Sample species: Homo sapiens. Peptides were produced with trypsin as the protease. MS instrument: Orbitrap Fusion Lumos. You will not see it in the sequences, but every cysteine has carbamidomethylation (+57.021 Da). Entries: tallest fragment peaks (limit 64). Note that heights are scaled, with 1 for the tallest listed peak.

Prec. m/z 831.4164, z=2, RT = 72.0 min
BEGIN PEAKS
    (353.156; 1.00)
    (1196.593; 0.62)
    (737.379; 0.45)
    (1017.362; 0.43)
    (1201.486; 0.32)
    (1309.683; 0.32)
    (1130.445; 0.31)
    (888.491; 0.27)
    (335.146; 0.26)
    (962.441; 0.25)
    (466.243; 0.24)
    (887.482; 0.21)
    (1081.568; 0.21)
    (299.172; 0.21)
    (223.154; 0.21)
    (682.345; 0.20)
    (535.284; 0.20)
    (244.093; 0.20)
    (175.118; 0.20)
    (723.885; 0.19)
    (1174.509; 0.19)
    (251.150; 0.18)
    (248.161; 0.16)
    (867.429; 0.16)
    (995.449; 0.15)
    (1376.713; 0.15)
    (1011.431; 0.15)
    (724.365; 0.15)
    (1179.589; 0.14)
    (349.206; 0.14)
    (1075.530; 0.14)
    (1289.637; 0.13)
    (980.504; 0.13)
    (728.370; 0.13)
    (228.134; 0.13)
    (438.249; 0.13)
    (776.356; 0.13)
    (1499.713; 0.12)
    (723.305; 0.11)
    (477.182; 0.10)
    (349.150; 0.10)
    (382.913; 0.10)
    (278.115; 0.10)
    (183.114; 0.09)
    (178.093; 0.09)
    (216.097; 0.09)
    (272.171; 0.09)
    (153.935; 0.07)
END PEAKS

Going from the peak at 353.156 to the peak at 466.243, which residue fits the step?
The peaks are 113.087 apart, matching leucine or isoleucine (L/I) with residue mass 113.084.

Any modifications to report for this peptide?
Yes, it carries deamidation on N5.

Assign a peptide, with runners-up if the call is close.
1. SQHIN[Deamidated]TLGQFWTTK | 99%

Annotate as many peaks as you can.
216.097 b2
223.154 internal HI-CO
248.161 y2
251.150 internal HI
299.172 internal LGQ
335.146 b3-H2O
349.206 y3
353.156 b3
466.243 b4
535.284 y4
682.345 y5
723.885 y12++
867.429 y7
980.504 y8
1081.568 y9
1179.589 y10-NH3
1196.593 y10
1309.683 y11

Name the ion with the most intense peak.
The peak at m/z 353.156 belongs to b3, i.e. the first 3 residues (SQH), charge 1+.

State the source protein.
Short-chain dehydrogenase/reductase 3 (DHRS3, O75911), residues 143 to 156.

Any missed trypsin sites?
Missed sites: 0.

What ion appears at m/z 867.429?
At m/z 867.429: y7, corresponding to the last 7 residues (GQFWTTK), charge 1+.